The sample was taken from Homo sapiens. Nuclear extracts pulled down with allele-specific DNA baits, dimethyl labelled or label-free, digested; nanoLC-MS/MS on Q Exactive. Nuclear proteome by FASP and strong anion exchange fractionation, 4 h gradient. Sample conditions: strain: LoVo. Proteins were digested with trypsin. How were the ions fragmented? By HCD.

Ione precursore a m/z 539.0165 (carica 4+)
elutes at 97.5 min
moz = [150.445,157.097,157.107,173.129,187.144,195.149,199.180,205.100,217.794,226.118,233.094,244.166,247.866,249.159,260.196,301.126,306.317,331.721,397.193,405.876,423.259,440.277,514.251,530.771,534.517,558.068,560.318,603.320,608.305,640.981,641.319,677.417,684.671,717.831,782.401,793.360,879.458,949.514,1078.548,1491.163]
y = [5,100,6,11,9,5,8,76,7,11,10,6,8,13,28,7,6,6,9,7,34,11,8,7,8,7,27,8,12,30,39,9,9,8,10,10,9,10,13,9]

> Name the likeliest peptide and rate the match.
TMDDKTVFHEEFIHYLK [0.99]

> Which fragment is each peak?
y_2	260.196
y_3	423.259
y_4	560.318
y_7	949.514
y_8	1078.548
y_9^2	608.305
y_9^3	405.876
y_15^3	640.981
y_16^3	684.671
b_2	233.094
y_8-18^2	530.771
a_2	205.100
parent-18^4	534.517
int HY	301.126
y_15^3 isotope	641.319

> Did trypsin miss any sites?
Missed cleavages: 1; C-terminal to K5.

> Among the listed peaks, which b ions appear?
b2.

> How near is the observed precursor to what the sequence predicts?
With a calculated m/z of 539.0148, the error comes to +3.2 ppm.